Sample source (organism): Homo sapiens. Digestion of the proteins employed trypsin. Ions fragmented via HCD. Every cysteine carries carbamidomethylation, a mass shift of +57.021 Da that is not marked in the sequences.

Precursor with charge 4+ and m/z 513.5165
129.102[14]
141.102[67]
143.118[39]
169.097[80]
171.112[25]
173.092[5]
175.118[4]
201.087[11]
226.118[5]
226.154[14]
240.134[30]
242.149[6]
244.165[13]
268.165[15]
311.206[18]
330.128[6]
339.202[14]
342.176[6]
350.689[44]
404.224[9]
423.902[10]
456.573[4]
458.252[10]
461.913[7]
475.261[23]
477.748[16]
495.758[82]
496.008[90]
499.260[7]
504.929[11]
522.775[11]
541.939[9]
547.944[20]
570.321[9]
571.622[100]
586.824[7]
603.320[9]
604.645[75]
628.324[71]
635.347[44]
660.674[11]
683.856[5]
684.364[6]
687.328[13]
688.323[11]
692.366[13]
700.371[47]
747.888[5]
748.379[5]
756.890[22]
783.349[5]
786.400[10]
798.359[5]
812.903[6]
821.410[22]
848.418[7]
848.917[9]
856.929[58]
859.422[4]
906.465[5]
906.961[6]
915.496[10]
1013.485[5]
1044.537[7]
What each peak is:
  175.118 y1 +R
  404.224 y4 +GTA
  475.261 y5 +A
  603.320 y6 +Q
  700.371 y7 +P
  350.689 y7²⁺
  915.496 y9 +SK
  458.252 y9²⁺
  1044.537 y10 +E
  522.775 y10²⁺
  586.824 y11²⁺ +K
  635.347 y12²⁺ +P
  423.902 y12³⁺
  692.366 y13²⁺ +N
  461.913 y13³⁺
  756.890 y14²⁺ +E
  504.929 y14³⁺
  821.410 y15²⁺ +E
  547.944 y15³⁺
  856.929 y16²⁺ +A
  571.622 y16³⁺
  906.465 y17²⁺ +V
  604.645 y17³⁺
  628.324 y18³⁺ +A
  660.674 y19³⁺ +P
  495.758 y19⁴⁺
  169.097 b2 +AP
  240.134 b3 +A
  339.202 b4 +V
  342.176 y7-NH3²⁺
  683.856 y13-NH3²⁺
  747.888 y14-H2O²⁺
  748.379 y14-NH3²⁺
  812.903 y15-NH3²⁺
  848.418 y16-NH3²⁺
  141.102 a2
  311.206 a4
  143.118 int. AV-CO
  171.112 int. AV
  173.092 int. TA
  201.087 int. AE
  226.118 int. PQ
  226.154 int. PK
  242.149 int. AVA
  268.165 int. PAV
  330.128 int. AEE
  570.321 int. PKESK
  496.008 y19⁴⁺ isotope
  684.364 y13-NH3²⁺ isotope
  848.917 y16-NH3²⁺ isotope
  906.961 y17²⁺ isotope
Proposed sequence: APAVAEENPKESKPQAGTAR
Posterior probability: 0.99
Elemental formula: C86H143N27O31 | Calculated mass: 2050.0443 Da | Precursor error: -3.6 ppm | Explained intensity: 91% | Source protein: Insulin-like growth factor-binding protein 6 (IGFBP6, P24592) | Position in protein: 109-128 | Taxon: Homo sapiens